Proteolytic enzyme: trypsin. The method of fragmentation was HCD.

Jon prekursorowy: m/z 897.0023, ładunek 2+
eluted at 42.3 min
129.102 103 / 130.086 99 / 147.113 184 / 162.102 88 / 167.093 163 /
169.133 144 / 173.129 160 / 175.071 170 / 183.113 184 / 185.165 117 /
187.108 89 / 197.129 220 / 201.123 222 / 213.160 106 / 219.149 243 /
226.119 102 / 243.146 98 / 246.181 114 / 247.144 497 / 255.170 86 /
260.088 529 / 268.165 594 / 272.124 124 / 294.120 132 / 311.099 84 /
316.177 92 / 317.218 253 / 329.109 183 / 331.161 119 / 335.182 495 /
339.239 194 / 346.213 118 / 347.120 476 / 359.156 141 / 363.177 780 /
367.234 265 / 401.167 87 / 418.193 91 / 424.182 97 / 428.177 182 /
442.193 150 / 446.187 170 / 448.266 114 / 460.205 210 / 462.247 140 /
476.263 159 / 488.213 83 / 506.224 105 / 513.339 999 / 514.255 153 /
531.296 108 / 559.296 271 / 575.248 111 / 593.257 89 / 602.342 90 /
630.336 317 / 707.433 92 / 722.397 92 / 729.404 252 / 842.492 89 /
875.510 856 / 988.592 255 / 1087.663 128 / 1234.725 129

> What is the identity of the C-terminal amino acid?
It is lysine (K).

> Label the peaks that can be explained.
147.11,y1
246.18,y2
317.22,y3
513.34,y5
875.51,y9
988.59,y10
1087.66,y11
1234.73,y12
201.12,b2
460.21,b5
129.10,y1-18
130.09,y1-17
183.11,b2-18
442.19,b5-18
173.13,a2
226.12,int. PAG
260.09,int. SGD
268.17,int. PVA
272.12,int. GDV
346.21,int. VFV
347.12,int. SSGD
359.16,int. SGDV
363.18,int. PAGH
367.23,int. PVAV
559.30,int. PAGHPV

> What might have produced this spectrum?
LSSGDVFVIPAGHPVAVK, firm, 99%

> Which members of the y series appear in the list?
y1, y2, y3, y5, y9, y10, y11 and y12.

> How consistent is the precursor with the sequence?
The deviation from the calculated m/z of 897.0014 is +1.0 ppm.

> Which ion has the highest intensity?
The peak at m/z 513.339 comes from y5, that is, the last 5 residues (PVAVK), charge 1+.

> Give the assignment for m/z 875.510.
Peak at m/z 875.510, assigned y9: the last 9 residues (PAGHPVAVK), charge 1+.